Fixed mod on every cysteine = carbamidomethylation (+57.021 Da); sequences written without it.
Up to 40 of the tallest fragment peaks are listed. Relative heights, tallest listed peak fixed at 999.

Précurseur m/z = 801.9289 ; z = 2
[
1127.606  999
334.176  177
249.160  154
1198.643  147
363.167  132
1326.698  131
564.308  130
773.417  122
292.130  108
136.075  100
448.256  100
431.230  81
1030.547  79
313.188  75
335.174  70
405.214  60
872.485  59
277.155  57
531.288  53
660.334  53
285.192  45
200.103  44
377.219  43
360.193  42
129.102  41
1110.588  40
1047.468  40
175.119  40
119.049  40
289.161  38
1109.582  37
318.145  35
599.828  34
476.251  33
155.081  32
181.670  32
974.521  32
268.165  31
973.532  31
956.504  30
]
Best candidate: LYGAAPGTVIEEINR
P(correct): 99%
Molecular formula: C71H115N19O23
Precursor error: +1.2 ppm
Explained intensity: 83%
Backbone bonds with an ion: 12 of 14
Protein: Uncharacterized protein Rv1276c (Rv1276c, P9WGF9)
Taxon: Mycobacterium tuberculosis
Stretches of unproven order: L1-Y2, E12-I13
Peak assignments: 175.119 y1; 289.161 y2; 531.288 y4; 660.334 y5; 773.417 y6; 872.485 y7; 973.532 y8; 1030.547 y9; 1127.606 y10; 564.308 y10^2; 1198.643 y11; 599.828 y11^2; 1326.698 y13; 277.155 b2; 334.176 b3; 405.214 b4; 476.251 b5; 956.504 y8-NH3; 1110.588 y10-NH3; 249.160 a2; 377.219 a4; 448.256 a5; 155.081 internal PG; 200.103 internal GAA; 292.130 internal YGA; 363.167 internal YGAA; 136.075 Imm-Y

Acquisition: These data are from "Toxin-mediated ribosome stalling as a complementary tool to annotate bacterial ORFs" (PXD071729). The sample is from Mycobacterium tuberculosis H37Rv. Peptides were produced with trypsin as the protease. What were the spectra measured on? Orbitrap Eclipse.